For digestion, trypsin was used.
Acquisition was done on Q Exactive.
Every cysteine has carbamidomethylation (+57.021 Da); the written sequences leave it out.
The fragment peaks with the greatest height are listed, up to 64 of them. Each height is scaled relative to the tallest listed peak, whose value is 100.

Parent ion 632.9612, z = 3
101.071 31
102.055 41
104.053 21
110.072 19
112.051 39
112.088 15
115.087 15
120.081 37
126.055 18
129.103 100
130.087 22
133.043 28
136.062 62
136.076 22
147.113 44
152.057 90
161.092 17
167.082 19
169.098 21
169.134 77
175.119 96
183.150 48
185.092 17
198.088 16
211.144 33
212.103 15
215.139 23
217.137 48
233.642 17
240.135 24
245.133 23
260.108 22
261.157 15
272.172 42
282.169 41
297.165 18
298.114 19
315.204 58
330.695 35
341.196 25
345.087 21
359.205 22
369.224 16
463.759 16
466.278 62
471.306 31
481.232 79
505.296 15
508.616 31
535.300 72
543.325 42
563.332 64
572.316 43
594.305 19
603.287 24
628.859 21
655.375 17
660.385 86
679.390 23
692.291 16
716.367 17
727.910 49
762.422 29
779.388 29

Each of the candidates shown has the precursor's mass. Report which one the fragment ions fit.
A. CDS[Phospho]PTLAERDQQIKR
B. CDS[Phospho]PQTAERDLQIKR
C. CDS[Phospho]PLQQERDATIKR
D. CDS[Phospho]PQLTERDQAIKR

Candidate A: CDS[Phospho]PTLAERDQQIKR. For the b and y ions, the match counts are 5 for A, 3 for B, 3 for C and 3 for D.

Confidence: near certain
Fragment matches: y1 = 175.119 | y12++ = 727.910 | y9++ = 572.316 | E immonium = 102.055 | Q immonium = 101.071 | y13-H3PO4++ = 762.422 | a1 = 133.043 | y11++ = 679.390 | b3-H3PO4 = 345.087 | y10++ = 628.859 | y7-NH3++ = 463.759 | R-NH3 immonium = 112.088